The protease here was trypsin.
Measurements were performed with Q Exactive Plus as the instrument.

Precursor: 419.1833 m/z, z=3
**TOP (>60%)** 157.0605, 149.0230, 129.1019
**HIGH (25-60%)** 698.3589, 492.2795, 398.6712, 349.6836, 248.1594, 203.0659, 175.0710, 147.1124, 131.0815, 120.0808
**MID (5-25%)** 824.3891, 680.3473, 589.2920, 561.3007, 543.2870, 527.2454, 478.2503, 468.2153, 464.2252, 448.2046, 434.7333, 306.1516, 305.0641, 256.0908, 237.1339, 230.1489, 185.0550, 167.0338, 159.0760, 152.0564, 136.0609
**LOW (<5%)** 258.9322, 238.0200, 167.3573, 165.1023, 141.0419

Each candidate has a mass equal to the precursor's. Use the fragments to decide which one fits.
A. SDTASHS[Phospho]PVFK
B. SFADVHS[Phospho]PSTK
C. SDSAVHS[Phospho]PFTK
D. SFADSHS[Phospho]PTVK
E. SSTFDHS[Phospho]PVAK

Answer: C
Totals of matched b and y ions: 3 for A, 2 for B, 7 for C, 1 for D and 2 for E.

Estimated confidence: 99%
Annotated peaks:
- 147.1124: y1
- 248.1594: y2
- 492.2795: y4
- 398.6712: y6^2+
- 448.2046: y7^2+
- 527.2454: y9^2+
- 203.0659: b2
- 129.1019: y1-H2O
- 230.1489: y2-H2O
- 561.3007: y5-H3PO4
- 698.3589: y6-H3PO4
- 349.6836: y6-H3PO4^2+
- 434.7333: y8-H3PO4^2+
- 478.2503: y9-H3PO4^2+
- 185.0550: b2-H2O
- 175.0710: a2
- 131.0815: int SA-CO
- 159.0760: int SA
- 237.1339: int VH
- 305.0641: int HS[Phospho]
- 120.0808: imm(F)